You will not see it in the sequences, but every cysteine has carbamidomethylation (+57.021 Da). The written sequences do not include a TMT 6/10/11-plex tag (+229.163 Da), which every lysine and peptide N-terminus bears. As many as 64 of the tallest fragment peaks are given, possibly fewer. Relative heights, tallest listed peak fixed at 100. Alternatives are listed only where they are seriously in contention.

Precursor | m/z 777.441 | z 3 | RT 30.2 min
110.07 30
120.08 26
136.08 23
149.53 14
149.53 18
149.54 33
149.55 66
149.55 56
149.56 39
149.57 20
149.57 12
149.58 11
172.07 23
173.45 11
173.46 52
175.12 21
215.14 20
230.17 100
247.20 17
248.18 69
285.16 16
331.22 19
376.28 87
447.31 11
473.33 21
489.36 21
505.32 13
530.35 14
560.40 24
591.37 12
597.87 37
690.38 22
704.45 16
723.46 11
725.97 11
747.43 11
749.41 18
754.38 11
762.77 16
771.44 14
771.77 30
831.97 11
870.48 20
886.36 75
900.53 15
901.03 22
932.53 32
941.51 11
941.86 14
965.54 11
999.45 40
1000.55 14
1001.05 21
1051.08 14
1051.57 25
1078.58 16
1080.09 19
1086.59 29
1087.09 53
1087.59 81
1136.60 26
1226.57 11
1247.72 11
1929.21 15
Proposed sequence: TFLIEGMDKNAFEK (confidence 99%)
Modified residues: only the fixed ones | Molecular formula: C98[13C]12H175N20[15N]3O29S | Bond coverage: 8 of 13 | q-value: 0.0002 | Protein: UDP-glucose:glycoprotein glucosyltransferase 2 (UGGT2, Q9NYU1) | Protein's organism: Homo sapiens | Observed mass: 2329.301 Da | Stretches of unproven order: F2-L3, G6-D8, N10-F12
Peaks accounted for: 376.28 = y1 | 505.32 = y2 | 597.87 = y6^2+ | 749.41 = y9^2+ | 870.48 = y11^2+ | 1000.55 = y13^2+ | 331.22 = b1 | 591.37 = b3 | 704.45 = b4 | 1136.60 = b8 | 747.43 = b9^2+ | 771.44 = prec-H2O^3+ | 771.77 = prec-NH3^3+ | 120.08 = Imm-F | 230.17 = cleaved tag | 1001.05 = y13^2+ isotope

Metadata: The sample was obtained from Homo sapiens. The study asks why semen from a short ejaculatory abstinence gives better sperm quality and IVF outcomes. Normal men gave a semen sample after 3–7 days of abstinence and a second one after 1–3 hours, and sperm proteomes and protein lysine modifications were compared between the two abstinence periods. Sample details: material: sperm from semen; clinical group: normal. Proteolysis: trypsin. Instrument = Orbitrap Fusion; fragmentation = HCD.